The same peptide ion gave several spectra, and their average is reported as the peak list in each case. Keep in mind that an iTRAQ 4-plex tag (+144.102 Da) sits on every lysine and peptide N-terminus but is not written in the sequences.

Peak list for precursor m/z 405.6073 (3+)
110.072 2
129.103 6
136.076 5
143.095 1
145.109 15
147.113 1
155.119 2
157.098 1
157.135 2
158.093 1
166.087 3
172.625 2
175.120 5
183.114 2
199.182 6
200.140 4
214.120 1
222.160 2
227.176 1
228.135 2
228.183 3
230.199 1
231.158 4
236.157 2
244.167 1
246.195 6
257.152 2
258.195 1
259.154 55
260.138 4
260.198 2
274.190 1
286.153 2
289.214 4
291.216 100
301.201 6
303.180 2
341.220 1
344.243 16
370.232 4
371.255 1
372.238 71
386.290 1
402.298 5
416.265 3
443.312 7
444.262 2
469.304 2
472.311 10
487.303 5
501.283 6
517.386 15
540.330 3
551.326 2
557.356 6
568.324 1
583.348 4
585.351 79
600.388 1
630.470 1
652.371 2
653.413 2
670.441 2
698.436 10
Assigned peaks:
291.216 → y1
517.386 → y3
630.470 → y4
259.154 → b1
372.238 → b2
585.351 → b4
698.436 → b5
274.190 → y1-NH3
386.290 → y2-H2O
568.324 → b4-NH3
231.158 → a1
344.243 → a2
443.312 → a3
557.356 → a4
670.441 → a5
199.182 → int II-CO
200.140 → int NI-CO
214.120 → int VN
227.176 → int II
228.135 → int NI
341.220 → int NII
145.109 → whole tag
Interpretation: NIVNIILK (prob. 98%)
Chemical formula: C51[13C]6H103N13[15N]2O13 | Backbone bonds with an ion: 5 of 7 | Order not fixed by the main ion series: V3-N4

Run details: This sample is of Plasmodium falciparum origin. The method of fragmentation was HCD.